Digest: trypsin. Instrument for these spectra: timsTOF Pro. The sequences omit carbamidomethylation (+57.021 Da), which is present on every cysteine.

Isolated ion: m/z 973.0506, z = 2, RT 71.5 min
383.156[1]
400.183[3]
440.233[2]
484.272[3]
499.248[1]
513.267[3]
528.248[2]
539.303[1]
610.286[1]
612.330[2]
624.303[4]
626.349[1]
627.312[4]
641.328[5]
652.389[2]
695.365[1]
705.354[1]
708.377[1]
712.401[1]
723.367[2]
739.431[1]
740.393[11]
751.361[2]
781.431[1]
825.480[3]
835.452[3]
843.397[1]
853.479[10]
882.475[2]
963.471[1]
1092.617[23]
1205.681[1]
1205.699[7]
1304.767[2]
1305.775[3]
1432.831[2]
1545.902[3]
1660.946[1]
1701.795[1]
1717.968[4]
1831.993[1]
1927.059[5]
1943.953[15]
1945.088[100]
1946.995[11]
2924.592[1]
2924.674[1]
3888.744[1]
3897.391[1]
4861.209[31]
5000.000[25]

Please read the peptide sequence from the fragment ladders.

Precursor neutral mass is 1944.087 Da (m/z 973.0506, charge state 2+).

y ladder, starting at 19.018 for water plus a proton, read from the C-terminus:
y? 440.233: +421.215 = an unread stretch
y? 539.303: +99.070 = V
y? 652.389: +113.086 = L/I
y? 781.431: +129.042 = E
y? 882.475: +101.044 = T
y? 1092.617: +210.142 = a gap that fits L/I + P (order open)
y? 1205.699: +113.082 = L/I
y? 1304.767: +99.068 = V
y? 1432.831: +128.064 = Q
y? 1545.902: +113.071 = L/I
y? 1660.946: +115.044 = D
y? 1717.968: +57.022 = G
y? 1831.993: +114.025 = N
Last y ion to MH+: 113.10 = L/I

Start at 1.007 (a proton) and follow the b series from the N-terminus:
b? 400.183: +399.176 = an unread stretch
b? 513.267: +113.084 = L/I
b? 641.328: +128.061 = Q
b? 740.393: +99.065 = V
b? 853.479: +113.086 = L/I

Result: LNGDLQVL<210.142>TELV<421.215>, incomplete where a mass is shown. Leu and Ile weigh the same, so both are written L.

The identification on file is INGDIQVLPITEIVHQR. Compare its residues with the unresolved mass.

Gap 210.142 -> PI (210.137)
Gap 421.215 -> HQR (421.219)
The peptide's calculated mass is 1944.079 Da.

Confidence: firm
Fragment ions: [(383.156, "b4-NH3+"), (400.183, "b4+"), (440.233, "y3+"), (513.267, "b5+"), (539.303, "y4+"), (624.303, "b6-NH3+"), (641.328, "b6+"), (652.389, "y5+"), (712.401, "a7+"), (723.367, "b7-NH3+"), (740.393, "b7+"), (781.431, "y6+"), (825.480, "a8+"), (835.452, "b8-H2O+"), (853.479, "b8+"), (882.475, "y7+"), (1092.617, "y9+"), (1205.699, "y10+"), (1304.767, "y11+"), (1305.775, "y11+ M+1"), (1432.831, "y12+"), (1545.902, "y13+"), (1660.946, "y14+"), (1717.968, "y15+"), (1831.993, "y16+"), (1945.088, "parent+")]